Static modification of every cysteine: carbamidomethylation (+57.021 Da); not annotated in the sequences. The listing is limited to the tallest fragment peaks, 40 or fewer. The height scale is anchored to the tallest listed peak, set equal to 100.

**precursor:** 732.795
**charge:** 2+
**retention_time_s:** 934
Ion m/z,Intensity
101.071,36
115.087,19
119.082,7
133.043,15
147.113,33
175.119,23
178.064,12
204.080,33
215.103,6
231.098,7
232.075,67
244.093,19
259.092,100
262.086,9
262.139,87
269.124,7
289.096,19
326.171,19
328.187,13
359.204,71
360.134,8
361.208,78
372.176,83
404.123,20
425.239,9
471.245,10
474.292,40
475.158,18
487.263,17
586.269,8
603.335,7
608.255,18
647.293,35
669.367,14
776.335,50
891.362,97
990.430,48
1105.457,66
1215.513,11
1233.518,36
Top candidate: ACQDVDECQPSR
Conf.: very strong
Molecular formula: C55H89N19O24S2
Theoretical neutral mass: 1463.5769 Da
Share of listed intensity explained: 56%
Bond coverage: 9 of 11
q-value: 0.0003
Order not fixed by the main ion series: A1-C2, P10-S11
Assignments: 101.071 [imm. Q]; 133.043 [imm. C(cam)]; 175.119 [y1]; 204.080 [a2]; 215.103 [int DV]; 232.075 [b2]; 244.093 [int QD]; 289.096 [int CQ]; 359.204 [y3]; 360.134 [b3]; 404.123 [int CQD]; 475.158 [b4]; 487.263 [y4]; 608.255 [y10-H2O++]; 647.293 [y5]; 776.335 [y6]; 891.362 [y7]; 990.430 [y8]; 1105.457 [y9]; 1215.513 [y10-H2O]; 1233.518 [y10]

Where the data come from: The origin of the sample is Canis lupus familiaris. Experimental condition: strain: adipose-derived mesenchymal stem cells; material: secretome (conditioned culture medium); health: healthy donor; medium: serum-free DMEM low glucose, 48 h; extract: TCA/deoxycholate protein precipitation, trypsin digest. The peptides result from digestion with trypsin. Instrument: Q Exactive Plus.